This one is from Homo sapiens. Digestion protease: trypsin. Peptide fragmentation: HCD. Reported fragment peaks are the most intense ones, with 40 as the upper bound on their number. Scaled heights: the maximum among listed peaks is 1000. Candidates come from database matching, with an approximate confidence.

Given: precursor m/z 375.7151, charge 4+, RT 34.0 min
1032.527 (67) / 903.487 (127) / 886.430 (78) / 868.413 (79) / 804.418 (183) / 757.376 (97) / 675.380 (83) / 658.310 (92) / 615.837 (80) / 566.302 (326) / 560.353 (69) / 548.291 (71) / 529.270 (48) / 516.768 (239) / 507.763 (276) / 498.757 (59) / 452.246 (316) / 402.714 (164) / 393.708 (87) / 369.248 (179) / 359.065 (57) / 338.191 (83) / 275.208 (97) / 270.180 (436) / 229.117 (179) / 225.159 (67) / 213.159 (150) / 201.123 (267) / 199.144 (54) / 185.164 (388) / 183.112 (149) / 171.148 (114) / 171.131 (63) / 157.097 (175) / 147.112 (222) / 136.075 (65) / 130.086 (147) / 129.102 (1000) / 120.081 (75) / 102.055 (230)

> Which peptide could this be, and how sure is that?
GVIVVEVEDREKK - almost certain

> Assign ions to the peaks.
{"129.102": "a2", "270.180": "b3", "185.164": "int. VI-CO", "566.302": "y9(2+)", "452.246": "y7(2+)", "507.763": "y8-H2O(2+)", "201.123": "int. VE-CO", "516.768": "y8(2+)", "102.055": "E immonium", "147.112": "y1", "804.418": "y6", "369.248": "b4", "229.117": "int. VE", "157.097": "b2", "402.714": "y6(2+)", "213.159": "int. VI", "130.086": "y1-NH3", "903.487": "y7", "171.148": "int. VV-CO", "275.208": "y2", "393.708": "y6-H2O(2+)", "675.380": "y5", "338.191": "y5(2+)", "615.837": "y10(2+)", "560.353": "y4", "1032.527": "y8", "199.144": "int. VV", "529.270": "int. DREK"}

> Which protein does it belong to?
Translational activator of cytochrome c oxidase 1 (TACO1, Q9BSH4), residues 187 to 199.

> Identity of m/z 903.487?
Peak m/z 903.487 -> y7: the last 7 residues (VEDREKK), charge 1+.

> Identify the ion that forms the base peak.
m/z 129.102 is assigned as a2, that is, the first 2 residues (GV), charge 1+, minus CO.

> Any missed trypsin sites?
2, after R10 and K12.